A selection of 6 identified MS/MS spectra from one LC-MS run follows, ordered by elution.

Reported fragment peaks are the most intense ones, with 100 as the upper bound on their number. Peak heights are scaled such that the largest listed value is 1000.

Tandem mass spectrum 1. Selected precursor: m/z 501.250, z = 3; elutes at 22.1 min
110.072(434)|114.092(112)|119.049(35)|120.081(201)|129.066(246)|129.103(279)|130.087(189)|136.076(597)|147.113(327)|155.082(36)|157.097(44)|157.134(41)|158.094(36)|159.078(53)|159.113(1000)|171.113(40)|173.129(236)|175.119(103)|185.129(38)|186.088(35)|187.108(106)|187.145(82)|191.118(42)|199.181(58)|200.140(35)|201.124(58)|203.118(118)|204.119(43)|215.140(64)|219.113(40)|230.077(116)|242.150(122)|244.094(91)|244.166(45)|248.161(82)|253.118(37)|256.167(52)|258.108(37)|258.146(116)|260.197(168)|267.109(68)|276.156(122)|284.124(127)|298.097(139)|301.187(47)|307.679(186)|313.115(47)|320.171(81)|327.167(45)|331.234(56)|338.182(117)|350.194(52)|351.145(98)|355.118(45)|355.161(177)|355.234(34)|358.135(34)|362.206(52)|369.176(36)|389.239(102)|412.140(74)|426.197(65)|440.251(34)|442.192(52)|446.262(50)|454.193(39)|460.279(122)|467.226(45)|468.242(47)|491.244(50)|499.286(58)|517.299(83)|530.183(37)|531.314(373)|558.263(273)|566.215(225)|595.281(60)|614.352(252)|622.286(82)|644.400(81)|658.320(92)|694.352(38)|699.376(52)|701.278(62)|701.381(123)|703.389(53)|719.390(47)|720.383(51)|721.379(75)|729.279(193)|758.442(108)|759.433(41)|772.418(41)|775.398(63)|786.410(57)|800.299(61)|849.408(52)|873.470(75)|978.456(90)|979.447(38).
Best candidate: SVSIHEQVMENTK - 0.99
Matched intensity: 32% | Cleavages seen: 9 of 12 | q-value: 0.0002 | Precursor neutral mass: 1500.728 Da
Fragment annotation:
110.072 → imm. H
129.103 → y(1)-H2O
130.087 → y(1)-NH3
147.113 → y(1)
159.113 → a(2)
187.108 → b(2)
248.161 → y(2)
320.171 → int SIH-H2O
327.167 → b(6) 2+
338.182 → int SIH
362.206 → y(3)
467.226 → int SIHE
491.244 → y(4)
558.263 → y(9) 2+
622.286 → y(5)
658.320 → y(11) 2+
849.408 → y(7)
978.456 → y(8)

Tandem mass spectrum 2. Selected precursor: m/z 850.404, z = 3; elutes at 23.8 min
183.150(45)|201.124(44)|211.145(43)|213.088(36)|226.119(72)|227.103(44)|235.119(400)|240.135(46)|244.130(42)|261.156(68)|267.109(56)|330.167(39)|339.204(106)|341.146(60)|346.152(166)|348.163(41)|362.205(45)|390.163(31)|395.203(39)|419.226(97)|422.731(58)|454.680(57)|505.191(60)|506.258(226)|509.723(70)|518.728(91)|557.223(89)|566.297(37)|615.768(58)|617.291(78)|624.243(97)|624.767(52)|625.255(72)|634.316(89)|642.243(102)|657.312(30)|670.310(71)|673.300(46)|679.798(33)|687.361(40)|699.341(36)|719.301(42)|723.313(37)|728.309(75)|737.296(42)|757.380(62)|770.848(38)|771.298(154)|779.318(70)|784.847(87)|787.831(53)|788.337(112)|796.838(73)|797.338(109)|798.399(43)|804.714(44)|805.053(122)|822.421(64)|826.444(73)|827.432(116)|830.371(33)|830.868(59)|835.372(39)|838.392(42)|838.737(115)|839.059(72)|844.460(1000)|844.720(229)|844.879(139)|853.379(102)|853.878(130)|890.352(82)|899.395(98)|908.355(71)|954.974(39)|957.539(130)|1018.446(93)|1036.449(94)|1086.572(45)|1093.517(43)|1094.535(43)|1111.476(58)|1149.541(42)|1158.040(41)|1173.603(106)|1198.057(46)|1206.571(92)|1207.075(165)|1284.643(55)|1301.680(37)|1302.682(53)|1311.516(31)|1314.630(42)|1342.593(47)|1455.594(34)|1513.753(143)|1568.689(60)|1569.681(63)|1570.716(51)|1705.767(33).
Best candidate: HPEYDHEKPDQSEIPLQSGTNK - 0.99
Matched intensity: 74% | Cleavages seen: 16 of 21 | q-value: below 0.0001 | Precursor neutral mass: 2548.190 Da
Fragment annotation:
183.150 → int IP-CO
211.145 → int IP
213.088 → int PD
227.103 → int PE
235.119 → b(2)
244.130 → y(2)-NH3
261.156 → y(2)
267.109 → int HE
330.167 → int SEI
339.204 → int PLQ
341.146 → int PDQ
346.152 → b(3)-H2O
362.205 → y(3)
390.163 → b(6) 2+
395.203 → int HEK
419.226 → y(4)
422.731 → y(8) 2+
454.680 → b(7) 2+
505.191 → int PEYD
506.258 → y(5)
509.723 → b(8)-H2O 2+
518.728 → b(8) 2+
557.223 → int PDQSE
615.768 → b(10)-H2O 2+
617.291 → y(6)-NH3
624.243 → b(5)-H2O
624.767 → b(10) 2+
634.316 → y(6)
670.310 → int PDQSEI
679.798 → b(11)-H2O 2+
723.313 → b(12)-H2O 2+
757.380 → y(14) 2+
771.298 → int PEYDHE
779.318 → b(6)
787.831 → b(13)-H2O 2+
796.838 → b(13) 2+
797.338 → b(13) 2+ M+1
804.714 → y(21) 3+
805.053 → y(21) 3+ M+1
826.444 → y(8)-H2O
827.432 → y(8)-NH3
844.460 → y(8)
844.720 → parent-NH3 3+
853.379 → b(14) 2+
853.878 → b(14) 2+ M+1
890.352 → b(7)-H2O
908.355 → b(7)
957.539 → y(9)
1018.446 → b(8)-H2O
1036.449 → b(8)
1086.572 → y(10)
1093.517 → y(19) 2+
1149.541 → y(20)-NH3 2+
1158.040 → y(20) 2+
1173.603 → y(11)
1198.057 → y(21)-NH3 2+
1206.571 → y(21) 2+
1207.075 → y(21) 2+ M+1
1284.643 → y(12)-NH3
1301.680 → y(12)
1302.682 → y(12) M+1
1513.753 → y(14)
1705.767 → b(14)

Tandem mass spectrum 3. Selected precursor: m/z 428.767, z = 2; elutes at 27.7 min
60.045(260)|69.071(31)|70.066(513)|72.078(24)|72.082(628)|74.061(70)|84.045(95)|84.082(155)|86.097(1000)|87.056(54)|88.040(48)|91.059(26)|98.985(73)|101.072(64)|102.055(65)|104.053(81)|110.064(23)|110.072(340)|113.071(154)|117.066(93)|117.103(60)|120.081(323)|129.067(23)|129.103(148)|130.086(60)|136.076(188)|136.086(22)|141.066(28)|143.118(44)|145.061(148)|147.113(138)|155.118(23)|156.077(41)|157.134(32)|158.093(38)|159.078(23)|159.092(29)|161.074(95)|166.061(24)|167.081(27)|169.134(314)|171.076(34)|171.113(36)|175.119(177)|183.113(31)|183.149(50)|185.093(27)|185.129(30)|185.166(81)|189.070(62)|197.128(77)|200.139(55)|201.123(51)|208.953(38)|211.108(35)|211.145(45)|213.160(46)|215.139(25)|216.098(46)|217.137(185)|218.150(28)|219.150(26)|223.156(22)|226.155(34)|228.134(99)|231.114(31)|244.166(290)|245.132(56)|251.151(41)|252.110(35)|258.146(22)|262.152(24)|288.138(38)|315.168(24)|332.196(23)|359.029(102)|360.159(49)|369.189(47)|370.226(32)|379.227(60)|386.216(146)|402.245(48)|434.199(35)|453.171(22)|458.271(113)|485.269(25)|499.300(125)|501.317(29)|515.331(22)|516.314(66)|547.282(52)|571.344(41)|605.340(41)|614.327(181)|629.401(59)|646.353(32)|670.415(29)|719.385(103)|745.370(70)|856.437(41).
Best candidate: NLLAINAK - 0.95
Matched intensity: 22% | Cleavages seen: 5 of 7 | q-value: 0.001 | Precursor neutral mass: 855.519 Da
Fragment annotation:
84.082 → imm. K-NH3
86.097 → imm. L/I
87.056 → a(1)
129.103 → y(1)-H2O
130.086 → y(1)-NH3
147.113 → y(1)
200.139 → a(2)
201.123 → y(2)-NH3
211.108 → b(2)-NH3
218.150 → y(2)
228.134 → b(2)
315.168 → y(3)-NH3
332.196 → y(3)
516.314 → y(5)
629.401 → y(6)
Likely co-fragmented peptide: LMDIPNR, charge 2, m/z 429.73; its peaks: y(1) 175.119, b(2) 245.132, b(3) 360.159, y(3) 386.216, y(4) 499.300, y(5) 614.327, y(6) 745.370

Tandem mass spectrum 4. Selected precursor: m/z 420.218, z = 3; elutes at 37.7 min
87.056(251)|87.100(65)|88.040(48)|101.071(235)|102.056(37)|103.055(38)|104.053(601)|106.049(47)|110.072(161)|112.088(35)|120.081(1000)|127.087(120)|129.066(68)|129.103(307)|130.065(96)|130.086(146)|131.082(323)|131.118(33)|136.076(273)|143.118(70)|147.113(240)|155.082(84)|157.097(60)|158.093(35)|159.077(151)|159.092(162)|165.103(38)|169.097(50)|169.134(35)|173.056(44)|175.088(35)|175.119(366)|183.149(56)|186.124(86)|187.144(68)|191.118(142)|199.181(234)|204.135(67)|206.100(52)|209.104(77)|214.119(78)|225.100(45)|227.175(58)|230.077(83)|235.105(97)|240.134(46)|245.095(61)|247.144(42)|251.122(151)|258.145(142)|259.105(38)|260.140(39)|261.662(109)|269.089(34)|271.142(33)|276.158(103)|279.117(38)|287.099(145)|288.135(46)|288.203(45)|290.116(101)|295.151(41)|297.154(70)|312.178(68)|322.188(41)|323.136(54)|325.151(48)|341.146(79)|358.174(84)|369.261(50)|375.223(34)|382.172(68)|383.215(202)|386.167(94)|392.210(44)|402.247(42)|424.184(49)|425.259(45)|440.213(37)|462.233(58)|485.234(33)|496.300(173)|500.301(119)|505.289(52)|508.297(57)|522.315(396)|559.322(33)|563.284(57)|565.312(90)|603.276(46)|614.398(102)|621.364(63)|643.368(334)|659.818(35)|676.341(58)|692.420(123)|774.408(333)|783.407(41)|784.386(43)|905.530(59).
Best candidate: VGDNVMFLAHR - 0.99
Matched intensity: 40% | Cleavages seen: 8 of 10 | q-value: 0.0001 | Precursor neutral mass: 1257.632 Da
Fragment annotation:
87.056 → imm. N
88.040 → imm. D
104.053 → imm. M
110.072 → imm. H
112.088 → imm. R-NH3
120.081 → imm. F
129.103 → a(2)
157.097 → b(2)
158.093 → y(1)-NH3
175.119 → y(1)
287.099 → int GDN
295.151 → y(2)-NH3
312.178 → y(2)
322.188 → y(5) 2+
358.174 → a(4)
383.215 → y(3)
386.167 → b(4)
485.234 → b(5)
496.300 → y(4)
643.368 → y(5)
774.408 → y(6)
Likely co-fragmented peptide: ILQGGVGIPHIR, charge 3, m/z 420.59; its peaks: b(2) 227.175, y(2) 288.203, y(3) 425.259, y(4) 522.315, y(6) 692.420, y(9) 905.530

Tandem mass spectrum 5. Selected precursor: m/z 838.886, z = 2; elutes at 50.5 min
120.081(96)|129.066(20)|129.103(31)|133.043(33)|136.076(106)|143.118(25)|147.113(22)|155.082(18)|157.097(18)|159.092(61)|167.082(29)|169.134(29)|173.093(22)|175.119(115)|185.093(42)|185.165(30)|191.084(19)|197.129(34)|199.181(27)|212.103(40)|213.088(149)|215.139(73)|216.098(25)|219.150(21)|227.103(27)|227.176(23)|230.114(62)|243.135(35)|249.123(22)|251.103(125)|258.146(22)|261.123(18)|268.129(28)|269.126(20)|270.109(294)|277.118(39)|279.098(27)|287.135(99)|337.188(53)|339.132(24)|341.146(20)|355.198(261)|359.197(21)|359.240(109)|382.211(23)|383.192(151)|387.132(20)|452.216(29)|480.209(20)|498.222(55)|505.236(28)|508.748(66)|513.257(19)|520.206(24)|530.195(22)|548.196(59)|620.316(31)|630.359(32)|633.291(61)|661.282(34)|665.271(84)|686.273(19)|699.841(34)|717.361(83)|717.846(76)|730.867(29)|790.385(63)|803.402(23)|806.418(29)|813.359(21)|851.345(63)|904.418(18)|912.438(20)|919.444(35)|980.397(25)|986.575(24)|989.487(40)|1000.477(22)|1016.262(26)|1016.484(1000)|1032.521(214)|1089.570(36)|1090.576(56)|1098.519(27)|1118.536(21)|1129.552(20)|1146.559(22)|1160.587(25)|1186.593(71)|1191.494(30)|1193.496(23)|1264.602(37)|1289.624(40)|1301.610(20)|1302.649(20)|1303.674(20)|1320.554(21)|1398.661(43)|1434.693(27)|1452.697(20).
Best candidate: DYPDGIPEC[Carbamidomethyl]GVDALR - 0.99
Matched intensity: 46% | Cleavages seen: 10 of 14 | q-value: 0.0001 | Precursor neutral mass: 1675.757 Da
Fragment annotation:
133.043 → imm. C(cam)
136.076 → imm. Y
175.119 → y(1)
251.103 → a(2)
270.109 → int PDG
279.098 → b(2)
359.240 → y(3)
383.192 → int PDGI
387.132 → int PEC[Carbamidomethyl]
508.748 → y(9) 2+
520.206 → a(5)
530.195 → b(5)-H2O
548.196 → b(5)
630.359 → y(6)
633.291 → a(6)
661.282 → b(6)
699.841 → y(13) 2+
790.385 → y(7)
919.444 → y(8)
1016.484 → y(9)
1129.552 → y(10)
1186.593 → y(11)
1301.610 → y(12)
1398.661 → y(13)

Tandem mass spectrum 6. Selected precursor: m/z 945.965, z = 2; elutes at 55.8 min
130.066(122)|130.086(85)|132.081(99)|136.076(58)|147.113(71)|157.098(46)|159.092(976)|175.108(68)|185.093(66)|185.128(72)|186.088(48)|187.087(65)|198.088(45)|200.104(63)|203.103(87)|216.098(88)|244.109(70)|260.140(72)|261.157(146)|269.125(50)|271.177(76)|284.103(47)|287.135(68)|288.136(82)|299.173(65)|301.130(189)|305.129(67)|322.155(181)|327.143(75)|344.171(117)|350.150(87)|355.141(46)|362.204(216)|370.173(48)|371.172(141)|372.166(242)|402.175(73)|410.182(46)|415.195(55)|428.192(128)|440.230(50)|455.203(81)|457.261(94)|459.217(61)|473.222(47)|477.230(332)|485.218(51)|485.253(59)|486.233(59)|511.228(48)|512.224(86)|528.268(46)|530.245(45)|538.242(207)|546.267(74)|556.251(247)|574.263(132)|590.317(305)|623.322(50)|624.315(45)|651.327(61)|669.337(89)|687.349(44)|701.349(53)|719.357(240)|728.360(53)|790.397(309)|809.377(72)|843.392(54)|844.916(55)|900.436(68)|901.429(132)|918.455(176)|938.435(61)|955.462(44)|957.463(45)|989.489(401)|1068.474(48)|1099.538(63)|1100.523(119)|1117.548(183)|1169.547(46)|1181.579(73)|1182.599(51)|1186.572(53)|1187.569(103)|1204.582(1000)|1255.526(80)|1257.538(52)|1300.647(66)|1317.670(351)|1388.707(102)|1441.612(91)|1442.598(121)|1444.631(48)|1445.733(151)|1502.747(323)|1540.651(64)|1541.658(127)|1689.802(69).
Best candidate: TTWGGAISQAQAELDTNK - 0.99
Matched intensity: 71% | Cleavages seen: 16 of 17 | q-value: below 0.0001 | Precursor neutral mass: 1889.915 Da
Fragment annotation:
130.086 → y(1)-NH3
147.113 → y(1)
159.092 → imm. W
175.108 → a(2)
185.093 → b(2)-H2O
185.128 → int AI
186.088 → int GGA
198.088 → int SQ-H2O
200.104 → int QA
203.103 → b(2)
216.098 → int SQ
244.109 → int WG
260.140 → int TW-CO
261.157 → y(2)
269.125 → int SQA-H2O
287.135 → int SQA
288.136 → int TW
299.173 → int GGAI
301.130 → int WGG
362.204 → y(3)
371.172 → b(3)-H2O
372.166 → int WGGA
402.175 → int TWGG
415.195 → int SQAQ
428.192 → b(4)-H2O
459.217 → y(4)-H2O
477.230 → y(4)
485.218 → b(5)-H2O
546.267 → a(6)
556.251 → b(6)-H2O
574.263 → b(6)
590.317 → y(5)
669.337 → b(7)-H2O
687.349 → b(7)
701.349 → y(6)-H2O
719.357 → y(6)
790.397 → y(7)
844.916 → y(16) 2+
900.436 → y(8)-H2O
901.429 → y(8)-NH3
918.455 → y(8)
955.462 → b(10)-H2O
989.489 → y(9)
1099.538 → y(10)-H2O
1100.523 → y(10)-NH3
1117.548 → y(10)
1186.572 → y(11)-H2O
1204.582 → y(11)
1300.647 → y(12)-NH3
1317.670 → y(12)
1388.707 → y(13)
1445.733 → y(14)
1502.747 → y(15)

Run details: Proteins were cut into peptides with trypsin. For these spectra the fragmentation method was HCD.